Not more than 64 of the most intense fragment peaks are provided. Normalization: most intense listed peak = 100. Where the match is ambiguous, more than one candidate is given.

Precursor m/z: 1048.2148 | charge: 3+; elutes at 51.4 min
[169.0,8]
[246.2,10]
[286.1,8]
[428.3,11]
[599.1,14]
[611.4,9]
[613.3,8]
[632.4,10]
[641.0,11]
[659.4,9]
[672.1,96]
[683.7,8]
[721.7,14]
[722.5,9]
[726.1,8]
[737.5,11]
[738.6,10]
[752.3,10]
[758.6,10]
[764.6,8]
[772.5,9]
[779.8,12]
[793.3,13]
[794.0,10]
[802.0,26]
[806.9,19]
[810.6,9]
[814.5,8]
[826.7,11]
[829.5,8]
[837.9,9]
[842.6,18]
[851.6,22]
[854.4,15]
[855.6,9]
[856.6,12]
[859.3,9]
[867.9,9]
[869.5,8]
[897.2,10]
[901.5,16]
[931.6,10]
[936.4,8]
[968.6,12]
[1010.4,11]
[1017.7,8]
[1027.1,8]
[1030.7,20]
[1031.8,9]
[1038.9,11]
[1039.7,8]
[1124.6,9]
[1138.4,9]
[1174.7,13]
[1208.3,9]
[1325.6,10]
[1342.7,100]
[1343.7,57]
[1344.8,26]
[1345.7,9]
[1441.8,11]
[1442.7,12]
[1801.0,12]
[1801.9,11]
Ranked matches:
- VKAPEIVSFTADNTEVVPGETVNLAWEVK (90%)
Modifications: none | Precursor error: -0.3 ppm | Explained intensity: 47% | Bond coverage: 6 of 28 | From protein: HYR domain-containing protein (Ccel_3197, B8I0G1) | Position in protein: 275-303 | Measured neutral mass: 3141.623 Da
Annotated peaks: 246.2 is y2, 632.4 is y5, 672.1 is y12++, 721.7 is y13++, 737.5 is b7 or b14++, 802.0 is b15++, 826.7 is y15-H2O++, 842.6 is b16-H2O++ or y7-NH3, 851.6 is b16++, 859.3 is y7, 1027.1 is y19-H2O++, 1342.7 is y12, 1343.7 is y12 M+1, 1441.8 is y13, 1442.7 is y13 M+1, 1801.0 is b17, 1801.9 is b17 M+1

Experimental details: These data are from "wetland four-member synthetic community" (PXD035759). Digestion enzyme: trypsin. Instrument: LTQ Orbitrap Elite, HCD. Fragment masses are of low resolution, good to about 0.5 m/z.